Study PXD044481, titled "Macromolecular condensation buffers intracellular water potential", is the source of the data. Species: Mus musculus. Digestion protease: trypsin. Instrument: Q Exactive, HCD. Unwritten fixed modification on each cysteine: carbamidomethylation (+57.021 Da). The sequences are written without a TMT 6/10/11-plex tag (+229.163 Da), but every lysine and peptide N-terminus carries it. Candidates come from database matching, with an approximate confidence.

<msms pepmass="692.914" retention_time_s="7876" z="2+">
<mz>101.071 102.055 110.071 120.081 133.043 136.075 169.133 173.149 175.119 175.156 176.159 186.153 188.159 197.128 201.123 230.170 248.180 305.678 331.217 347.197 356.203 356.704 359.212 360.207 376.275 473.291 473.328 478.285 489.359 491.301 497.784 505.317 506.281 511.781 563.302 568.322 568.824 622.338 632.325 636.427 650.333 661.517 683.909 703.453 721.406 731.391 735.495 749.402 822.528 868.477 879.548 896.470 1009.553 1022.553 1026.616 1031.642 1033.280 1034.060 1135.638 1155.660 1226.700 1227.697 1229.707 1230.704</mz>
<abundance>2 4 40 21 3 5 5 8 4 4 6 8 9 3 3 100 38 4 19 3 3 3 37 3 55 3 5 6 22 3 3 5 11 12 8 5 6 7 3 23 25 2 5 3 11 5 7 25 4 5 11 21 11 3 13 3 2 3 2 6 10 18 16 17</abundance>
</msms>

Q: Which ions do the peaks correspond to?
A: 376.275 -> y1 | 489.359 -> y2 | 636.427 -> y3 | 735.495 -> y4 | 822.528 -> y5 | 879.548 -> y6 | 1026.616 -> y7 | 359.212 -> b1 | 506.281 -> b2 | 563.302 -> b3 | 650.333 -> b4 | 749.402 -> b5 | 896.470 -> b6 | 1009.553 -> b7 | 632.325 -> b4-18 | 731.391 -> b5-18 | 331.217 -> a1 | 478.285 -> a2 | 622.338 -> a4 | 721.406 -> a5 | 868.477 -> a6 | 683.909 -> parent-18(2+) | 102.055 -> imm. E | 120.081 -> imm. F | 230.170 -> whole tag

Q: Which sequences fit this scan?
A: EFGSVFLK [almost certain, 99%]

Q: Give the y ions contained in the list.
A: y1, y2, y3, y4, y5, y6 and y7.

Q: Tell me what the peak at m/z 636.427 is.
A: For m/z 636.427, the assignment is y3: the last 3 residues (FLK), charge 1+.

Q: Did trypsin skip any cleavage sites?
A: None present.